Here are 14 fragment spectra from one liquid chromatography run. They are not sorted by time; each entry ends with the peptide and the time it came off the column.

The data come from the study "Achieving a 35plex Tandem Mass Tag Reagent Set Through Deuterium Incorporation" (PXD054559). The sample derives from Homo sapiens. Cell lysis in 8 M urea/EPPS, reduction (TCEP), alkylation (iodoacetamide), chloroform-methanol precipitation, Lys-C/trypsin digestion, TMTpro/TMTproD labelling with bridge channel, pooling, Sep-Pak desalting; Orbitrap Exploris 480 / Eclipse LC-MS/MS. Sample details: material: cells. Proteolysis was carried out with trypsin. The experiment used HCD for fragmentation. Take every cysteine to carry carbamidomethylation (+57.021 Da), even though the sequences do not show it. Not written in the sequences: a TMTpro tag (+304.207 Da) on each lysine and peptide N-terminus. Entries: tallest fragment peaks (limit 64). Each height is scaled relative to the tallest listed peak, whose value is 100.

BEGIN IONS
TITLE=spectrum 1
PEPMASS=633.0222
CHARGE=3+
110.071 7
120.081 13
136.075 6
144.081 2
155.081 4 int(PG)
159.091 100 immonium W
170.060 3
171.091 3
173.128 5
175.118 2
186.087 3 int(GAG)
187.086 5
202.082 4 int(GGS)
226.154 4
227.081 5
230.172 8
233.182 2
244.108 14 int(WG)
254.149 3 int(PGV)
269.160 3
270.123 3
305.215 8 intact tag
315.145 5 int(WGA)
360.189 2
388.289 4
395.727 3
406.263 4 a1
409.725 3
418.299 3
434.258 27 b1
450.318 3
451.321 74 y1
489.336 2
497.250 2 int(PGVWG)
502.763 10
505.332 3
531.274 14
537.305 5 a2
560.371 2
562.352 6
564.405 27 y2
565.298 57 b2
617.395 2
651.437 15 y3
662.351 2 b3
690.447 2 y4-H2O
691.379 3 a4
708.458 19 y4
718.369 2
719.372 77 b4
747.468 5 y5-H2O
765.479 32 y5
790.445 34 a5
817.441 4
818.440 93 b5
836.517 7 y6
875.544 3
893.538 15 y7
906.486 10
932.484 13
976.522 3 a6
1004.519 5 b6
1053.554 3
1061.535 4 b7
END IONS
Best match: EMPGVWGAGGSLK
Match probability: 0.99
tR = 64.9 min

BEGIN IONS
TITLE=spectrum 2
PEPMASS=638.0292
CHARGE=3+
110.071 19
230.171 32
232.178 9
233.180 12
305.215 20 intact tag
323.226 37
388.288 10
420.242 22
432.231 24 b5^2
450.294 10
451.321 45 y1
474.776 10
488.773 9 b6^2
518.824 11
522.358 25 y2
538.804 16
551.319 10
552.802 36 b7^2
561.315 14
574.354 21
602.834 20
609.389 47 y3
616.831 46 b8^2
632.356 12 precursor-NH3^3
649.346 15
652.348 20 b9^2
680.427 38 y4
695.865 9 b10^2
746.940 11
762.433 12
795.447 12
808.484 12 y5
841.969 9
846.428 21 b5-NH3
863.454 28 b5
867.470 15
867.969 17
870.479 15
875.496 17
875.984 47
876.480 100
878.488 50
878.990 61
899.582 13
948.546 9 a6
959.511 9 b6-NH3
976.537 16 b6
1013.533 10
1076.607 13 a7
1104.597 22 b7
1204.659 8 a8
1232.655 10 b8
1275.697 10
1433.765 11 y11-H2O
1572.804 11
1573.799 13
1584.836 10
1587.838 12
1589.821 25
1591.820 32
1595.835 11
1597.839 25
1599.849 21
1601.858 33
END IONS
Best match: RSEGELQQASAK
Match probability: 0.99
tR = 15.5 min

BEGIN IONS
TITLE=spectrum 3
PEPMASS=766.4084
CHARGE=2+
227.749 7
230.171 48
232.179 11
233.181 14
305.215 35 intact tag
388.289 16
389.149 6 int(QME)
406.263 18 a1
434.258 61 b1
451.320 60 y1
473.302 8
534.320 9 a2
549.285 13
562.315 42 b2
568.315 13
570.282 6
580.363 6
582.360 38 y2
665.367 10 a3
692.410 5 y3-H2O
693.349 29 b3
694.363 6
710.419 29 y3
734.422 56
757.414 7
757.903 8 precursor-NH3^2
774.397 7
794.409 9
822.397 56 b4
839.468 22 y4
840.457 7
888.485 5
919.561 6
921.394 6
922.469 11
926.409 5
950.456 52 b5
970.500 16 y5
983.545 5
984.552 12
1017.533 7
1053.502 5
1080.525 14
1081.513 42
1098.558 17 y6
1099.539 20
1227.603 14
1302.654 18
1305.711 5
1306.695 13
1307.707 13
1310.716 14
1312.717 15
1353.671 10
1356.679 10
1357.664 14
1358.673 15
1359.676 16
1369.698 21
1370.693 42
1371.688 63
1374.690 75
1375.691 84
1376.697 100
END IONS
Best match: EQMEQMK
Match probability: 0.99
tR = 23.4 min

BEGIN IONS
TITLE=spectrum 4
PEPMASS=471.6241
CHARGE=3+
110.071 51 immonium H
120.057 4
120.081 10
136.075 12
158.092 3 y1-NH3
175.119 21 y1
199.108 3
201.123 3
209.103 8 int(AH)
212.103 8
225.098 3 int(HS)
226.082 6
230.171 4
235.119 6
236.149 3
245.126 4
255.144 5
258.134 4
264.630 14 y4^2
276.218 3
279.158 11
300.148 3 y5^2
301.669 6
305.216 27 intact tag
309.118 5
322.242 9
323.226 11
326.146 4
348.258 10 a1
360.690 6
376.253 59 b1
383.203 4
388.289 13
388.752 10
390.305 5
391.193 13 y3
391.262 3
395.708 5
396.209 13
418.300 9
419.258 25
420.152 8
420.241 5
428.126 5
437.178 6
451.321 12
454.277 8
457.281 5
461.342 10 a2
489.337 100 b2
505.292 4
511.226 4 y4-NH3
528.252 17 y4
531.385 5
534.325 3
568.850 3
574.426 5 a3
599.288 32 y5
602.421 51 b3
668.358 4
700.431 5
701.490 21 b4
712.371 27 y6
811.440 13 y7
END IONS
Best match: ALIVLAHSER
Match probability: 0.99
tR = 44.1 min

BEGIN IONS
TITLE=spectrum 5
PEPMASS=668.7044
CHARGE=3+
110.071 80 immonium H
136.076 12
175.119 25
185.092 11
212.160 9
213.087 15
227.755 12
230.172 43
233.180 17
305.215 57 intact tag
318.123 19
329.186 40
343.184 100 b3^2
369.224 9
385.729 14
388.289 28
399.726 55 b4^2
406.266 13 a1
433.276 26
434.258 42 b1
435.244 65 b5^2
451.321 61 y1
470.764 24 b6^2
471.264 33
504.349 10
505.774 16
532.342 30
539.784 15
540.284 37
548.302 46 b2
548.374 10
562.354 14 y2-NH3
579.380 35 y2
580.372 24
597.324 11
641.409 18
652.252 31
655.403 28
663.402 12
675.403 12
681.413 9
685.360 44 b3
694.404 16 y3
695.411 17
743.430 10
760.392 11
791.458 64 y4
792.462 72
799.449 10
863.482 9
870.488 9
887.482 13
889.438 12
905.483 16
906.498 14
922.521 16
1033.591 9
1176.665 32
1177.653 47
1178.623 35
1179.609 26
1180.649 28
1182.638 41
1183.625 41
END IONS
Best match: ENHLAASSVPDQK
Match probability: 0.99
tR = 20.6 min

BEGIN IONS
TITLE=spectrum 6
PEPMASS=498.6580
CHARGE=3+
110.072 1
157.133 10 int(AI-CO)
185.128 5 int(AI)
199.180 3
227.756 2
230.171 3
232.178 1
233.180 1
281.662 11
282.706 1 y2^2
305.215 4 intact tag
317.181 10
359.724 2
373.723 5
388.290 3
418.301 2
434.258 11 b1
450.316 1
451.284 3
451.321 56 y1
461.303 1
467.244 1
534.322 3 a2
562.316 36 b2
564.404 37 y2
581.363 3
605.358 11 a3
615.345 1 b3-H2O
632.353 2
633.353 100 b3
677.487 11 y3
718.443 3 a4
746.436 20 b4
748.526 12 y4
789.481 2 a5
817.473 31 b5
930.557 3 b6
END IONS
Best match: EQAIALLK
Match probability: 0.99
tR = 62.2 min

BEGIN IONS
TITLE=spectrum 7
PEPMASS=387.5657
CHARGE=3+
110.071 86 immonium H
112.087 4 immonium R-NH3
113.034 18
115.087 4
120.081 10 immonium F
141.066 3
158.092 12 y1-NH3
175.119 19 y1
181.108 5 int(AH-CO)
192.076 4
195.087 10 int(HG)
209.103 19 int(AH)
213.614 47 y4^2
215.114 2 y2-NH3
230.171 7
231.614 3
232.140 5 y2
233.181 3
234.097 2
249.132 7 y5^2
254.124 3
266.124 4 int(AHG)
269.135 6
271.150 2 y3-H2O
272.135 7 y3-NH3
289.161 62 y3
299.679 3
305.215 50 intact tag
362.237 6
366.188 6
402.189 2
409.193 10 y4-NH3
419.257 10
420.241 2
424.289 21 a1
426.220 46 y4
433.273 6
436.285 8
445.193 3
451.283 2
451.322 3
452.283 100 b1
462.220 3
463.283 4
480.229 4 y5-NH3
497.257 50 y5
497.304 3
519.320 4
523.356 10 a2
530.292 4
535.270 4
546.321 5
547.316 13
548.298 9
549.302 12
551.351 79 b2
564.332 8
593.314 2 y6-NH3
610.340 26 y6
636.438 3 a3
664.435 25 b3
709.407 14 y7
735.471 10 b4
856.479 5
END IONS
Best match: FVLAHGGR
Match probability: 0.99
tR = 22.8 min

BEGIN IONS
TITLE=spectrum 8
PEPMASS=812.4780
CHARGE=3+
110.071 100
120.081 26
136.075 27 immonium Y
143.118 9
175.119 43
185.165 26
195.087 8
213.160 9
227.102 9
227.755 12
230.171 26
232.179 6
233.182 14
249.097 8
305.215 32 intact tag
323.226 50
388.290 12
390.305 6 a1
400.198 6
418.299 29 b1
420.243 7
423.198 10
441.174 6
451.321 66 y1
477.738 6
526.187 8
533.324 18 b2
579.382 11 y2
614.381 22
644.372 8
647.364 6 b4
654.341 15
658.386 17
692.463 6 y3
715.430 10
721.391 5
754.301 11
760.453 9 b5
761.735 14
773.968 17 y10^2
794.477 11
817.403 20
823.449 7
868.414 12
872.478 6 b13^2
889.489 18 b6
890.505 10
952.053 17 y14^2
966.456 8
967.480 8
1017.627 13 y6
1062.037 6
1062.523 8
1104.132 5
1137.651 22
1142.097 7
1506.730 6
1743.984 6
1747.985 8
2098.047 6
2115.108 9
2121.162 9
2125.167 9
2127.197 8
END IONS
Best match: LDGGIEPYRLPEVIQK
Match probability: 0.99
tR = 78.8 min

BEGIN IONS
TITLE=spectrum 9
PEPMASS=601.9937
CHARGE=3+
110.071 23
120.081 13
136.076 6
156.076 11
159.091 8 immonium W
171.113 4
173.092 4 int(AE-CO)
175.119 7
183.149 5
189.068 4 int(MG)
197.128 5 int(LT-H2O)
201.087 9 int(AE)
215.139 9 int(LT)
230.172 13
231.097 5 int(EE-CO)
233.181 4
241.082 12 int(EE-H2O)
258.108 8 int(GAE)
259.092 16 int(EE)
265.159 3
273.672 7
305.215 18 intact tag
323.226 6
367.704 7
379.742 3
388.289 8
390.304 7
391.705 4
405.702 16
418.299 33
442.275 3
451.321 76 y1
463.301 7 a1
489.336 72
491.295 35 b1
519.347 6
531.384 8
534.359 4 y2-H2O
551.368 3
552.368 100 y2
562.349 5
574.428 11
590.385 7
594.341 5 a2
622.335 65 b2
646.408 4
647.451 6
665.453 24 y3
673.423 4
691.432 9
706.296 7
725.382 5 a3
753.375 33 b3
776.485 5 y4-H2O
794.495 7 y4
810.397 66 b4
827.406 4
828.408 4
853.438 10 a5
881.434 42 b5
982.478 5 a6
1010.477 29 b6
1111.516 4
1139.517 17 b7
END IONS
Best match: WMMGAEELTK
Match probability: 0.99
tR = 73.3 min

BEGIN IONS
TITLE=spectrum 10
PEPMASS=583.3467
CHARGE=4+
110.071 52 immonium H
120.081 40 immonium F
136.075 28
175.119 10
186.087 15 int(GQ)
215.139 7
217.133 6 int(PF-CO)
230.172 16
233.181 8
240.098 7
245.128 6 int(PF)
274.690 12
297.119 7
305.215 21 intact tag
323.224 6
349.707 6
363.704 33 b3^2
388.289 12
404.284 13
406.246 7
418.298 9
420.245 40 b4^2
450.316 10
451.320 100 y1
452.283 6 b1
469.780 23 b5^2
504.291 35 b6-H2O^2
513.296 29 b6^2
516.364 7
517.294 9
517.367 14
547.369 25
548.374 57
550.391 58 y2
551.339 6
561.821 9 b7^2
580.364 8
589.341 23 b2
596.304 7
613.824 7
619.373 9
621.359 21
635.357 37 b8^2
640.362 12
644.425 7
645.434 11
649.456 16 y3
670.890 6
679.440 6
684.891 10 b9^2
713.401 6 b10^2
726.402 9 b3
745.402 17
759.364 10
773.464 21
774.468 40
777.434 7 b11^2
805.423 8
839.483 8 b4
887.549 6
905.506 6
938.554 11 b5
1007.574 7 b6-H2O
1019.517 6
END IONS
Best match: FHHLVSPFVGQQVVK
Match probability: 0.99
tR = 58.8 min

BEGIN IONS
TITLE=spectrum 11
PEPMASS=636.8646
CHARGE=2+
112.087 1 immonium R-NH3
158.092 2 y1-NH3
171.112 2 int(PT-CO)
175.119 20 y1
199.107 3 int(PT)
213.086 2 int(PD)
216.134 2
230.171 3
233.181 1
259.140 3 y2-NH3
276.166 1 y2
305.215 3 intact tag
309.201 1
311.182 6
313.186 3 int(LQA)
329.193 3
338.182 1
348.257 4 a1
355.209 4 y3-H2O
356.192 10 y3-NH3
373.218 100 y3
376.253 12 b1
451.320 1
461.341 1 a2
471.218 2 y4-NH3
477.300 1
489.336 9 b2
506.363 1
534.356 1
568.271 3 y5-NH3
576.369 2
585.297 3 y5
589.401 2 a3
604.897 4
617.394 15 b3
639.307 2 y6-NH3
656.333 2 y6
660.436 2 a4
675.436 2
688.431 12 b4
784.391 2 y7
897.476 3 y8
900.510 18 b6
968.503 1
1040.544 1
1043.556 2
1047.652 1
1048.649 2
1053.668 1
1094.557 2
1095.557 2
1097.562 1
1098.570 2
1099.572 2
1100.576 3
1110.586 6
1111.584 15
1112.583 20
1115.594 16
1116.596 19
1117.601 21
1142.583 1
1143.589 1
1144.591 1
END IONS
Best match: ALQAPDPTR
Match probability: 0.99
tR = 22.1 min

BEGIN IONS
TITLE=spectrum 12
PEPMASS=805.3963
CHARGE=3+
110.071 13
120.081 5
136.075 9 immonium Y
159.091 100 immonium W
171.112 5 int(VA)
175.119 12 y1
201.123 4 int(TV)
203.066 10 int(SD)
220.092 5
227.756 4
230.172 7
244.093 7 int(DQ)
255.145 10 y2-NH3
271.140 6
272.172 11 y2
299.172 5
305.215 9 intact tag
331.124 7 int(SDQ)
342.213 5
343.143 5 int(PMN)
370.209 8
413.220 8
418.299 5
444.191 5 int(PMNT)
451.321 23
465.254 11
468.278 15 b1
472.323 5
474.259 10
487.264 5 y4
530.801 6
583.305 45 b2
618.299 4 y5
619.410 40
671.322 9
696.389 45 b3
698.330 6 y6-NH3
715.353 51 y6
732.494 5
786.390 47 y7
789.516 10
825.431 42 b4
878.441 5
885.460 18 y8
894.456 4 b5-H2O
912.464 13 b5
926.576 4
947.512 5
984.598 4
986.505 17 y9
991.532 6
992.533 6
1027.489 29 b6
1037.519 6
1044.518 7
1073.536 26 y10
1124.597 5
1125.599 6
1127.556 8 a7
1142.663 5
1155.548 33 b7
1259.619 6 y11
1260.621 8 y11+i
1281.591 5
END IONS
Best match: YDIESDQWSTVAPMNTPR
Match probability: 0.99
tR = 63.4 min

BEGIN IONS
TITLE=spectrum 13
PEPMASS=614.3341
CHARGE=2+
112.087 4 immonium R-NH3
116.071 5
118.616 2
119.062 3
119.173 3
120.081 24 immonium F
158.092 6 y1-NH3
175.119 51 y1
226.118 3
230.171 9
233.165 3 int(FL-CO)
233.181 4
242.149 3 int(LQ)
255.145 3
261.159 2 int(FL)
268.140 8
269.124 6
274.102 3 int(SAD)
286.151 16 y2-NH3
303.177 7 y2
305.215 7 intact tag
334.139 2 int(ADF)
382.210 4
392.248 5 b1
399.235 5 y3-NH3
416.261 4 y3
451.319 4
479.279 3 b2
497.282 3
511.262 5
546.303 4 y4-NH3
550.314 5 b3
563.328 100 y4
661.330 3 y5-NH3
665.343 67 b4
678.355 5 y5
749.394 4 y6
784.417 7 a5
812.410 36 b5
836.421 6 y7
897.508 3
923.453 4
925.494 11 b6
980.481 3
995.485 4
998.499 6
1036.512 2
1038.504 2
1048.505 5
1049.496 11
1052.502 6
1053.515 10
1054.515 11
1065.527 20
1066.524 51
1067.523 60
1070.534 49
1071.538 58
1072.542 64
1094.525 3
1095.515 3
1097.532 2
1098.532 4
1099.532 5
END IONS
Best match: SSADFLQR
Match probability: 0.99
tR = 26.6 min

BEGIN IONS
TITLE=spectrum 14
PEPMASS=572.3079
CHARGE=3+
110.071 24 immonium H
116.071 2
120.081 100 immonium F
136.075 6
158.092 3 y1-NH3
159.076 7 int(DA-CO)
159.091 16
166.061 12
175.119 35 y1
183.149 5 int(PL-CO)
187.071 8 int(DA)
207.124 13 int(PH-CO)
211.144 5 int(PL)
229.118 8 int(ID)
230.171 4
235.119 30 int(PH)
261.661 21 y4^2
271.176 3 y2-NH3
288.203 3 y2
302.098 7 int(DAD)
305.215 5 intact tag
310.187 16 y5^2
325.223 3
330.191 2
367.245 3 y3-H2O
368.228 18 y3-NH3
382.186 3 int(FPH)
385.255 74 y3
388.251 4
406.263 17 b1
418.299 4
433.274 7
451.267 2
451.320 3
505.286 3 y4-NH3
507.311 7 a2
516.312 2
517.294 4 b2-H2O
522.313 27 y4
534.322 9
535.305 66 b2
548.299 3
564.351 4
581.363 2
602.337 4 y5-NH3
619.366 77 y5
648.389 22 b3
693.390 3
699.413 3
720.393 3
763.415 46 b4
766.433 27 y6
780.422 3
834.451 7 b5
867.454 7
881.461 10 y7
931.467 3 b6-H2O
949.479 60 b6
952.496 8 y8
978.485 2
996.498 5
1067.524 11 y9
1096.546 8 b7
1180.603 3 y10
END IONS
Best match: TEIDADFPHPLR
Match probability: 0.99
tR = 49.5 min